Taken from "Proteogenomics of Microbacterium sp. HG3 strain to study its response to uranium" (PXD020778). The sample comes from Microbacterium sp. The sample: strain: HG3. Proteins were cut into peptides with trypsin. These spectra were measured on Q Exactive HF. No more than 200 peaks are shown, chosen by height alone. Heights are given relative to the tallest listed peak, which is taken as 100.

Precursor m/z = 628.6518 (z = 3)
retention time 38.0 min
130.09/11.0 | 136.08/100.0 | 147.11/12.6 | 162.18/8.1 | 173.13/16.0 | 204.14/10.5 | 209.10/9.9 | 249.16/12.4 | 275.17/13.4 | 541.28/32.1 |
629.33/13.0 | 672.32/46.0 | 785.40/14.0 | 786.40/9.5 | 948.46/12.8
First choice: VTM[Oxidation]KYPSIYLMGEHAK 90%
Mods: oxidation on M3 | Molecular formula: C85H134N20O24S2 | Explained intensity: 82% | Bond coverage: 5 of 15 | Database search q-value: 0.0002 | Observed mass: 1882.934 Da
Peak identities: Y immonium at 136.08 | y6 at 672.32 | y5 at 541.28 | a2 at 173.13 | y7 at 785.40 | y8 at 948.46 | y1 at 147.11 | y1-NH3 at 130.09 | internal-HA at 209.10 | y7 isotope at 786.40